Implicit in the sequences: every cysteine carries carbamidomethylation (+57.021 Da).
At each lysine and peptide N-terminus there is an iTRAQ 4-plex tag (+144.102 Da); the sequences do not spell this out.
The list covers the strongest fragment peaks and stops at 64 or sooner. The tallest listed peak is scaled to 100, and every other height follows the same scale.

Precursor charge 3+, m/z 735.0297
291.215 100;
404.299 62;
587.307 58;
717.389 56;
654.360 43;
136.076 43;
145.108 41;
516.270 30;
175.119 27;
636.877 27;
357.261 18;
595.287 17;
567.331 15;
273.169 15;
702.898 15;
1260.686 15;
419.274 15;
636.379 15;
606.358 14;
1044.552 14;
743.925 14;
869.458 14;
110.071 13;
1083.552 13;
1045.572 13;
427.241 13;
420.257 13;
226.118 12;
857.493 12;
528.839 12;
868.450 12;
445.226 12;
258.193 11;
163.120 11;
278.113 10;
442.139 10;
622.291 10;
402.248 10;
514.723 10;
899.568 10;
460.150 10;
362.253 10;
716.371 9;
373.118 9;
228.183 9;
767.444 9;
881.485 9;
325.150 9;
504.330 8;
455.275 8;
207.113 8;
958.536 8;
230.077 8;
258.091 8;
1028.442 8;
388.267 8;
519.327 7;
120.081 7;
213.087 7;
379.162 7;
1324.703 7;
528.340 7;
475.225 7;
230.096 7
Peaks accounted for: 291.215 -> y(1)+ +K; 420.257 -> y(2)+ +E; 567.331 -> y(3)+ +F; 654.360 -> y(4)+ +S; 767.444 -> y(5)+ +I; 881.485 -> y(6)+ +N; 1044.552 -> y(7)+ +Y; 516.270 -> b(3)+ +YHA; 587.307 -> b(4)+ +A; 402.248 -> y(2)-H2O+; 1028.442 -> b(8)-H2O+; 514.723 -> b(8)-H2O++; 373.118 -> internal-PCN[Deamidated]; 460.150 -> internal-PCN[Deamidated]S; 110.071 -> imm. H; 120.081 -> imm. F; 136.076 -> imm. Y; 145.108 -> tag ion
ID: YHAAPCN[Deamidated]SIYNISFEK - probable, 90%; or YHAAPCNSIYNISFEK isolated at M+1 - unlikely, 5%
Formula: C94[13C]6H147N23[15N]2O29S
Intensity explained: 41%
Bonds covered: 9 of 15
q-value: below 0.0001
Species: Mus musculus

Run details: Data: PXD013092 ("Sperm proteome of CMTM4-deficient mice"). The sample is from Mus musculus. Experimental condition: material: sperm; itraq mix: Cmtm4 knockout and wild type. The proteins were cleaved with trypsin. Data acquired on Q Exactive.